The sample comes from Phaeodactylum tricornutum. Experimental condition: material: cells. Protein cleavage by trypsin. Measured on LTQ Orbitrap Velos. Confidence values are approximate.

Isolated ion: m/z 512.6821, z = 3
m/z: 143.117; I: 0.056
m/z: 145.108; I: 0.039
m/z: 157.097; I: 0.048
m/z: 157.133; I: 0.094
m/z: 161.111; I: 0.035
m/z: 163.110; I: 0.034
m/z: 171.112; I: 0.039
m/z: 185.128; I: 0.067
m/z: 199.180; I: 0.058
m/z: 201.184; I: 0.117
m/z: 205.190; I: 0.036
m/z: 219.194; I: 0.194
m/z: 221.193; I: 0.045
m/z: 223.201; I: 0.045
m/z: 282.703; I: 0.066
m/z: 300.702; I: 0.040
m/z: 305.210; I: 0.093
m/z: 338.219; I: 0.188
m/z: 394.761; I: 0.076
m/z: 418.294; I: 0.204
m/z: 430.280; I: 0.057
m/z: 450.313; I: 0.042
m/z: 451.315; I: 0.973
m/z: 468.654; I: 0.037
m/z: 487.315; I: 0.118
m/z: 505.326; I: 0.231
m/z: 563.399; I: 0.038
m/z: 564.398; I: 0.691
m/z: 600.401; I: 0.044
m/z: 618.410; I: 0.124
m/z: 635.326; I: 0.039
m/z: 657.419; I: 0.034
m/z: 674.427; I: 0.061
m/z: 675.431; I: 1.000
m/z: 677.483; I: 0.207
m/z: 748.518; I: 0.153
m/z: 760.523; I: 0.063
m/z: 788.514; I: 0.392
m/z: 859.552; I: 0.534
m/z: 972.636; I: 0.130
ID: (+304.21)-LSLGIALLK(+304.21)
ID confidence: 99%
Modified residues: an iTRAQ 8-plex tag on the N-terminus and an iTRAQ 8-plex tag on K9
Mass error: -1.8 ppm
Protein: ABC transporter domain-containing protein (PHATRDRAFT_44756, B7FVI8)
Protein positions: 190-198
Species: Phaeodactylum tricornutum
Order not fixed by the main ion series: none
Peaks accounted for: {"451.315": "y1", "564.398": "y2", "282.703": "y2++", "677.483": "y3", "748.518": "y4", "418.294": "b1", "505.326": "b2", "618.410": "b3", "675.431": "b4", "788.514": "b5", "859.552": "b6", "972.636": "b7", "487.315": "b2-H2O", "600.401": "b3-H2O", "657.419": "b4-H2O", "760.523": "a5", "143.117": "int(LG-CO)", "157.133": "int(IA-CO)", "171.112": "int(LG)", "185.128": "int(IA)", "305.210": "intact tag"}